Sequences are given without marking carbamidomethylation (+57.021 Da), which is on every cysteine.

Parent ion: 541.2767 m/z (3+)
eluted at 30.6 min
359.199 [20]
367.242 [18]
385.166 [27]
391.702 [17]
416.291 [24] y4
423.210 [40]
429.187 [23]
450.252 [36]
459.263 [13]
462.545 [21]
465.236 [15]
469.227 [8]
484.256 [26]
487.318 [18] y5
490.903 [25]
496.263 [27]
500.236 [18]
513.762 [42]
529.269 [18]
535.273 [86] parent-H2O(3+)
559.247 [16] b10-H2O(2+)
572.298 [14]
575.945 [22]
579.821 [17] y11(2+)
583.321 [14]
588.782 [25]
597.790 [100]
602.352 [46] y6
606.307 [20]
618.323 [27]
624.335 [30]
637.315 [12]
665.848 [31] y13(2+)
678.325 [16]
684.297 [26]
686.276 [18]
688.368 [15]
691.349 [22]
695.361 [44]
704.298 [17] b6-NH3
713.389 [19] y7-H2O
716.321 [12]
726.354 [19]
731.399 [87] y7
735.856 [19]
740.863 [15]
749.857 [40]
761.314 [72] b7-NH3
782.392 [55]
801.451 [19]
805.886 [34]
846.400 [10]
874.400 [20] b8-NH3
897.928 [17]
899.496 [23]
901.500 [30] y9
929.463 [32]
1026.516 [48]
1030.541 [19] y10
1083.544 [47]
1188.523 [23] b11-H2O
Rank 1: QYGDKEGIEDAIVGK (confident, 99%)
Modified residues: none
Molecular formula: C70H112N18O26
Monoisotopic mass: 1620.7995 Da
Precursor error: +5.4 ppm
Backbone bonds with an ion: 8 of 14
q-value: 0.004
Observed mass: 1620.808 Da
Order taken from the database: Q1-Y2, G3-D4, G7-I8, I12-K15

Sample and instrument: Sample from Arabidopsis thaliana. Sample conditions: strain: Col-0; time: 2.5 weeks growth; medium: soil, 16 hour photoperiod. Digestion protease: trypsin. Acquisition instrument: Q Exactive.